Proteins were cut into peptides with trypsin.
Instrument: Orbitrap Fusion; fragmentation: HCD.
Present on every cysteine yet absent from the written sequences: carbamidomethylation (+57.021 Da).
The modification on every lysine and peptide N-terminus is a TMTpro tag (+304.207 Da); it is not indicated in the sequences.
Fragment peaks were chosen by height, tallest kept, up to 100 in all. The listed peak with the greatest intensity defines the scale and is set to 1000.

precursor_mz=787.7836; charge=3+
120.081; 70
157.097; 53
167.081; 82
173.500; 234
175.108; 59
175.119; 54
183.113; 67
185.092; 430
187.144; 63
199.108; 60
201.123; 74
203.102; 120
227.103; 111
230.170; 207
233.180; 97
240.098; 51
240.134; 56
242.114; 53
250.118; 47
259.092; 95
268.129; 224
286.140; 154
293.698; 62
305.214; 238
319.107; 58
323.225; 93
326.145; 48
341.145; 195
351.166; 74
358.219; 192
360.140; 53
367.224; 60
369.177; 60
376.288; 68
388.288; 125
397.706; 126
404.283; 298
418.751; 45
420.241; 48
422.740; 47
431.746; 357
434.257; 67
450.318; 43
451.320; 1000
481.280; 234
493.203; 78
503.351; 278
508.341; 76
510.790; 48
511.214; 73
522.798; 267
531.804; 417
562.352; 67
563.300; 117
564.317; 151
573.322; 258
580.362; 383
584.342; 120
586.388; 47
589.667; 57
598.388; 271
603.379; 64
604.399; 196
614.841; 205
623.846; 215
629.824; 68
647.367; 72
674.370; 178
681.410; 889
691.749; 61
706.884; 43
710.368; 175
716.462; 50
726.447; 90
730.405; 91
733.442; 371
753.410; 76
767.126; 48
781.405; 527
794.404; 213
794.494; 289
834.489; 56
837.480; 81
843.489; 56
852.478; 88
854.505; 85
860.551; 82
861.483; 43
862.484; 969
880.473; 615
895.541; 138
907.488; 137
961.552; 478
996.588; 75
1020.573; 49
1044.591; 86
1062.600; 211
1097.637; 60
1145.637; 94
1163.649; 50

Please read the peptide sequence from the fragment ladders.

Converting the precursor at m/z 787.7836 (3+) to neutral mass gives 2360.329 Da.

y series, read from the C-terminus, beginning at water plus a proton (19.018):
y1 451.320: +432.302 = K(+304.21)
y2 580.362: +129.042 = E
y3 681.410: +101.048 = T
y4 794.494: +113.084 = L/I
y5 895.541: +101.047 = T
y6 996.588: +101.047 = T
y7 1097.637: +101.049 = T
Final y -> MH+: 1263.70 = a stretch that the mass alone does not identify

The b ladder begins at 1.007 (a proton) and is read from the N-terminus:
b1 404.283: +403.276 = V with the terminal +304.21
b2 503.351: +99.068 = V
b3 604.399: +101.048 = T
b4 733.442: +129.043 = E
b5 862.484: +129.042 = E
b6 961.552: +99.068 = V
b7 1062.600: +101.048 = T
b8 1163.649: +101.049 = T

The complement of y 1097.637 lies 101.06 from b 1163.649: T

The matching sequence is VVTEEVTTTTTTITEK, which has a calculated mass of 2360.318 Da. The masses do not tell L from I, so that choice is not read from the ladders.

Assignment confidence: high
Peaks accounted for: y1 (451.320) | b5 (862.484) | y3 (681.410) | b6 (961.552) | y2 (580.362) | b4 (733.442) | b1 (404.283) | y4 (794.494) | b2 (503.351) | whole tag (305.214) | b7 (1062.600) | b3 (604.399) | y5 (895.541) | b8-H2O (1145.637) | b7-H2O (1044.591) | y6 (996.588) | a1 (376.288) | y2-H2O (562.352) | y7 (1097.637) | a5 (834.489) | int(TEE) (360.140) | b8 (1163.649) | b3-H2O (586.388)
Probable co-eluting peptide: EEFAVPENSTVQQFK [z=3] - b2 (563.300) | y2 (598.388) | b3 (710.368) | y3 (726.447) | b4 (781.405) | y4 (854.505) | b5 (880.473)